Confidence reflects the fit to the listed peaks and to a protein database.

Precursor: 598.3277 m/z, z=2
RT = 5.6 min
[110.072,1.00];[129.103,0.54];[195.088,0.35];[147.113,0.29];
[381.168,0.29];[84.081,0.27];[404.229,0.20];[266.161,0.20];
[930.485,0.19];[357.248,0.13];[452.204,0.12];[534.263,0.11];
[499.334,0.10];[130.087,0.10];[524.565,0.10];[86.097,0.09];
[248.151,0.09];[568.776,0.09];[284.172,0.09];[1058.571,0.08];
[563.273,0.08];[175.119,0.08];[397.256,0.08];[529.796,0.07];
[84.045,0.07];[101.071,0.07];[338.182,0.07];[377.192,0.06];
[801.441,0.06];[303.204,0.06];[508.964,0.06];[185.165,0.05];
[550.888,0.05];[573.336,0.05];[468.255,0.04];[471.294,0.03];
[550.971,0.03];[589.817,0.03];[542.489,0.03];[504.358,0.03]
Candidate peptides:
  HKEVEAAQGVK	99%
Modifications: none
Calculated monoisotopic mass: 1194.6357 Da
From protein: Eukaryotic translation initiation factor 5B (Eif5b, Q05D44)
Residues: 918-928
Taxon: Mus musculus
Matched peaks:
immonium E-H2O	84.045
immonium K-NH3	84.081
immonium Q	101.071
immonium H	110.072
y1-H2O+	129.103
y1-NH3+	130.087
y1+	147.113
b2-H2O+	248.151
b2+	266.161
y3+	303.204
b3-H2O+	377.192
y10++	529.796
y6+	573.336
prec-NH3++	589.817
y8+	801.441
y9+	930.485
y10+	1058.571

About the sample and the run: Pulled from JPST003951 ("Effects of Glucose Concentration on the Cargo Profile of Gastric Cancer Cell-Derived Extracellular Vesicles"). Origin (species): Mus musculus. The study asks how glucose availability shapes the cargo of extracellular vesicles released by gastric cancer cells. GAN-KP mouse gastric cancer cells were cultured in normal glucose, high glucose or long-term high glucose (a model of chronic diabetes), and EVs from the conditioned media were profiled by proteomics and transcriptomics. Sample details: strain: GAN-KP gastric cancer cells; material: extracellular vesicles from conditioned medium. The protein sample was treated with trypsin for digestion. The measurements were made on Q Exactive.